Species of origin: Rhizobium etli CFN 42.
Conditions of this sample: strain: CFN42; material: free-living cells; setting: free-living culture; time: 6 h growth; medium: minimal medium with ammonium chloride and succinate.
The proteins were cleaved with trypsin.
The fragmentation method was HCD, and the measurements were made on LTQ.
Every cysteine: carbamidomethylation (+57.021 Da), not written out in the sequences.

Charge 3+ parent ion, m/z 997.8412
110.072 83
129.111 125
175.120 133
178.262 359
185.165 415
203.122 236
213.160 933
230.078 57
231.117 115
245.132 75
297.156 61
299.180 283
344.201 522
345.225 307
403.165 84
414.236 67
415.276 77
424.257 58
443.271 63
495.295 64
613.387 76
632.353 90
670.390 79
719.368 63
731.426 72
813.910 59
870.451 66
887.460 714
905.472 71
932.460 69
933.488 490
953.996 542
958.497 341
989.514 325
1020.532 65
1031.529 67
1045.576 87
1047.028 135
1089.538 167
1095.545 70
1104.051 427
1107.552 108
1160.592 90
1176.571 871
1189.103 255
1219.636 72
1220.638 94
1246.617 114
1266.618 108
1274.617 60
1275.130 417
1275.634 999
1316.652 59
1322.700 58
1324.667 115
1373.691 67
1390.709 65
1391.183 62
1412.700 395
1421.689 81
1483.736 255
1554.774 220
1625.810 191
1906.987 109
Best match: VLMVGDGINDAPALAAAHVSMAPATASDIGR, high
Modified residues: none
Mass error: +2.1 ppm
Intensity explained: 77%
Cleavages seen: 23 of 30
Measured neutral mass: 2990.502 Da
Residues the ladder does not order: V1-L2, A13-L14, P23-A24, T25-D28, I29-G30
Assigned peaks:
110.072 → immonium H
175.120 → y1
185.165 → a2
203.122 → internal MV-CO
213.160 → b2
230.078 → internal ND
231.117 → internal MV
245.132 → internal LM
344.201 → b3
345.225 → y3
403.165 → internal MVGD
415.276 → a4
424.257 → internal PALAA
443.271 → b4
495.295 → internal PALAAA
719.368 → y7
887.460 → y9
905.472 → y19++
953.996 → y20++
958.497 → y10
989.514 → y21++
1047.028 → y22++
1089.538 → y11
1095.545 → y23-NH3++
1104.051 → y23++
1160.592 → y24++
1176.571 → y12
1189.103 → y25++
1246.617 → y26++
1275.130 → y27++
1275.634 → y13
1324.667 → y28++
1412.700 → y14
1483.736 → y15
1554.774 → y16
1625.810 → y17
1906.987 → y20